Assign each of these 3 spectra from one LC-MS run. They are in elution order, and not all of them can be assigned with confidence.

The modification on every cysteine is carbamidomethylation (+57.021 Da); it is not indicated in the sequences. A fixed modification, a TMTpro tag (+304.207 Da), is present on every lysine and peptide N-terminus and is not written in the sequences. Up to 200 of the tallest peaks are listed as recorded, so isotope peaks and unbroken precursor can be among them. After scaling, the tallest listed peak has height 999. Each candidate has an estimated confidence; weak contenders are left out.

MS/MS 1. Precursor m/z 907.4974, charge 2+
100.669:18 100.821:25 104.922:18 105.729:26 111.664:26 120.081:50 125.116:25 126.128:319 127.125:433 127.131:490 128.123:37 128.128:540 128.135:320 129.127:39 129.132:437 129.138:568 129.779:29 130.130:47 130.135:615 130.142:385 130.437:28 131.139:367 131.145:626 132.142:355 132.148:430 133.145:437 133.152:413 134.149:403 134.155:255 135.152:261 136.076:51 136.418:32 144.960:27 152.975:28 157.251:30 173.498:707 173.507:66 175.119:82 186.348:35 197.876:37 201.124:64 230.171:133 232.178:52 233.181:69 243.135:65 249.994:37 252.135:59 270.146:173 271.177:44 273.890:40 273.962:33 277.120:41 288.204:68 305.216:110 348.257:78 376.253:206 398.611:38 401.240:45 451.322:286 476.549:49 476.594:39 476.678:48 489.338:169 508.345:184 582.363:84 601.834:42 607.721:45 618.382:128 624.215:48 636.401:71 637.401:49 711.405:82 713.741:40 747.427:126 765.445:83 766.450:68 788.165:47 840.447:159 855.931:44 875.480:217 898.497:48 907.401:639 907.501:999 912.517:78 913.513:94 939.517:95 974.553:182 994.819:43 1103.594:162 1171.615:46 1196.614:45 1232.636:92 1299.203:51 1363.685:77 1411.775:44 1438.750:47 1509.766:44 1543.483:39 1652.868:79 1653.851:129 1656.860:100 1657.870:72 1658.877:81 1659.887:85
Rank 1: ALEQ(+0.98)QVEEMK (firm)
Peak identities:
parent^2+: 907.501
reporter ion: 131.145
reporter ion: 130.135
reporter ion: 129.138
reporter ion: 128.128
reporter ion: 127.131
reporter ion: 129.132
reporter ion: 133.145
reporter ion: 127.125
reporter ion: 132.148
reporter ion: 133.152
reporter ion: 134.149
reporter ion: 130.142
reporter ion: 131.139
reporter ion: 132.142
reporter ion: 128.135
reporter ion: 126.128
y1: 451.322
reporter ion: 135.152
reporter ion: 134.155
b5: 875.480
b1: 376.253
b6: 974.553
b2: 489.338
b7: 1103.594
y4: 840.447
b3: 618.382
b4: 747.427
tag ion: 305.216
y5: 939.517
b8: 1232.636
y2: 582.363
y3: 711.405
a1: 348.257
b9: 1363.685
parent-H2O^2+: 898.497
y9: 1438.750
reporter ion: 130.130
y7: 1196.614
reporter ion: 129.127
reporter ion: 128.123

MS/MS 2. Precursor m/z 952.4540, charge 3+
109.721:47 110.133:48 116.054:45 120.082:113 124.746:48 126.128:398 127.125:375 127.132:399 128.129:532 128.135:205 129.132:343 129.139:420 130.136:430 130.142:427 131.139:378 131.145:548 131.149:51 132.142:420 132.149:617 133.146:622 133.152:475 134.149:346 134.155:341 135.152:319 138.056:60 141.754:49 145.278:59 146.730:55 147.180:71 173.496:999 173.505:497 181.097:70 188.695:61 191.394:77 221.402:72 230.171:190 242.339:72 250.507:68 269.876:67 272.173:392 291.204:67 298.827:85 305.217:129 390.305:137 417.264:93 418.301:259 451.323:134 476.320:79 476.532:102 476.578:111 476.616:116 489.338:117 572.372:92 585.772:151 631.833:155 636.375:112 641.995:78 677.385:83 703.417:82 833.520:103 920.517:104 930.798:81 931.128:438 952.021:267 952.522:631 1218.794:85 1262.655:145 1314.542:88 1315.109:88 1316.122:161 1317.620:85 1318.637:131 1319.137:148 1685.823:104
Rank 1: IAM(+15.99)MCNEFFEGCPDKEPR (good)
Peak identities:
reporter ion: 133.146
reporter ion: 132.149
reporter ion: 131.145
reporter ion: 128.129
reporter ion: 133.152
parent-CH4SO^3+: 931.128
reporter ion: 130.136
reporter ion: 130.142
reporter ion: 129.139
reporter ion: 132.142
reporter ion: 127.132
reporter ion: 126.128
y2: 272.173
reporter ion: 131.139
reporter ion: 127.125
reporter ion: 134.149
reporter ion: 129.132
reporter ion: 134.155
reporter ion: 135.152
b1: 418.301
reporter ion: 128.135
y8^2+: 631.833
y8: 1262.655
a1: 390.305
tag ion: 305.217
b2: 489.338
imm(F): 120.082
b3: 636.375
y11: 1685.823
y4: 833.520
y4^2+: 417.264
b3-CH4SO: 572.372
DKE internal: 677.385
b4-CH4SO: 703.417
reporter ion: 131.149

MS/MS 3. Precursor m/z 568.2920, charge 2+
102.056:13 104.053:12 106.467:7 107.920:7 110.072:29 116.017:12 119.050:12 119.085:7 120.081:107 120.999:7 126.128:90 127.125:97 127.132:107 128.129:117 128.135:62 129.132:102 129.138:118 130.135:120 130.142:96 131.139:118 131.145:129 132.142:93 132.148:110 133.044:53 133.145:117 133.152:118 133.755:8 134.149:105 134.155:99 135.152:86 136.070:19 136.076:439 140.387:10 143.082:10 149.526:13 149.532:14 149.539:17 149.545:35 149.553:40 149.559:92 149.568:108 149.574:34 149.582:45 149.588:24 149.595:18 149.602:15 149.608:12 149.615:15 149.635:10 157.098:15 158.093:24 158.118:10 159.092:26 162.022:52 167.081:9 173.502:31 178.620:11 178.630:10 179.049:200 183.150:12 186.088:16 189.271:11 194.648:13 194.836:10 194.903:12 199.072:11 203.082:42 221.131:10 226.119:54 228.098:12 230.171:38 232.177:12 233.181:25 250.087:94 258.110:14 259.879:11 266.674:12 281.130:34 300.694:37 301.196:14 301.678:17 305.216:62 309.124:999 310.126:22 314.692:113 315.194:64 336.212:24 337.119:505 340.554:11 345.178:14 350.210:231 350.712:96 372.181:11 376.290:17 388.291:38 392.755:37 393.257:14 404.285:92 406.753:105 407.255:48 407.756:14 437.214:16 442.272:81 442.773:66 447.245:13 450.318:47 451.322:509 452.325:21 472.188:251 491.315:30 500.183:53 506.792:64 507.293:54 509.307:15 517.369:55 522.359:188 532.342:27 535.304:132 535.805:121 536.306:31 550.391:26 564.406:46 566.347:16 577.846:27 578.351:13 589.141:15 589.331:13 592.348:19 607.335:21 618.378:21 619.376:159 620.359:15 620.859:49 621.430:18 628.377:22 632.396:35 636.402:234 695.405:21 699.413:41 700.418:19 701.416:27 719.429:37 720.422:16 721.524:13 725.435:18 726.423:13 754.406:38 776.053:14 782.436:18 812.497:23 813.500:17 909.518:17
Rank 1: not identified

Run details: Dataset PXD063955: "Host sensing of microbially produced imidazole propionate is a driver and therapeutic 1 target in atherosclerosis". The sample was taken from Mus musculus. Cleavage enzyme: trypsin. Fragmentation was carried out by HCD, with Orbitrap Fusion as the instrument.